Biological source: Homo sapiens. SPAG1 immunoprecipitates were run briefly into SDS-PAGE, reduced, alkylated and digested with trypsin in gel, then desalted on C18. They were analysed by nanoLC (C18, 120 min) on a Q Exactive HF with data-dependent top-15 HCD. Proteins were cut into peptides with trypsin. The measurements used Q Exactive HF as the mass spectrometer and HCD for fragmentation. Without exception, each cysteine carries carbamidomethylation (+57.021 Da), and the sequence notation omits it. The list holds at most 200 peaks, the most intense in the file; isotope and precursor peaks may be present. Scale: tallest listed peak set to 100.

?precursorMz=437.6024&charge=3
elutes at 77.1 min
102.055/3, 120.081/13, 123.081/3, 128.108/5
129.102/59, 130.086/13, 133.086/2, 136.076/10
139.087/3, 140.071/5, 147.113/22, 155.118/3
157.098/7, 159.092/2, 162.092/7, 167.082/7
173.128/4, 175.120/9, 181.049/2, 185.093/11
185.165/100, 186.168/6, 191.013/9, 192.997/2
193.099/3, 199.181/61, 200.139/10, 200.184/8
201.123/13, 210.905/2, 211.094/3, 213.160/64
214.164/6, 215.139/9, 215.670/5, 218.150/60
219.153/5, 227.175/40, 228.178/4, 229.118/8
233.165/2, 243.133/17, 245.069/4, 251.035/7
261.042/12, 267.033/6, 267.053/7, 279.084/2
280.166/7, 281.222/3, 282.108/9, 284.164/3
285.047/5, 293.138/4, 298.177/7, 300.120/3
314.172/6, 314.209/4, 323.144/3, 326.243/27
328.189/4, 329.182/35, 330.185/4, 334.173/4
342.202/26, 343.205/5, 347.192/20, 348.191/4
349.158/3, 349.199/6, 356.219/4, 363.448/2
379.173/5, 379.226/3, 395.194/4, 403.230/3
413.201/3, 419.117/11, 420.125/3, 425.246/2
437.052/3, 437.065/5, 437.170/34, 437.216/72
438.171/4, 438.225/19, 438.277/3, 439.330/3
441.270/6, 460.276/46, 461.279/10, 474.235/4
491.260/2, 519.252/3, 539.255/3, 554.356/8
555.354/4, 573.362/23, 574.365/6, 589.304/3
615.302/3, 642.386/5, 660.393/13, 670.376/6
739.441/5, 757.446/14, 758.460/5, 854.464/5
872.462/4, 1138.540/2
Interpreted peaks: 147.113 = y1; 218.150 = y2; 347.192 = y3; 460.276 = y4; 573.362 = y5; 660.393 = y6; 757.446 = y7; 379.226 = y7++; 213.160 = b2; 326.243 = b3; 439.330 = b4; 554.356 = b5; 129.102 = y1-H2O; 130.086 = y1-NH3; 200.139 = y2-H2O; 201.123 = y2-NH3; 329.182 = y3-H2O; 642.386 = y6-H2O; 739.441 = y7-H2O; 854.464 = y8-H2O; 185.165 = a2; 157.098 = internal PS-CO; 167.082 = internal PS-H2O; 185.093 = internal PS; 199.181 = internal IL-CO; 215.139 = internal IE-CO; 227.175 = internal IL; 229.118 = internal LD; 243.133 = internal IE; 280.166 = internal PSI-H2O; 282.108 = internal DPS-H2O; 298.177 = internal PSI; 300.120 = internal DPS; 314.172 = internal IEA; 314.209 = internal SII; 342.202 = internal LLD; 356.219 = internal IIE; 413.201 = internal LDPS; 102.055 = imm. E; 186.168 = a2 isotope; 200.184 = internal IL-CO isotope; 214.164 = b2 isotope; 219.153 = y2 isotope; 228.178 = internal IL isotope; 330.185 = y3-H2O isotope; 343.205 = internal LLD isotope; 461.279 = y4 isotope; 574.365 = y5 isotope
Rank 1: VILLDPSIIEAK, 99%
Calculated monoisotopic mass: 1309.7857 Da
Share of listed intensity explained: 68%
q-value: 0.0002
Organism: Homo sapiens
Residues whose order the peaks leave open: V1-I2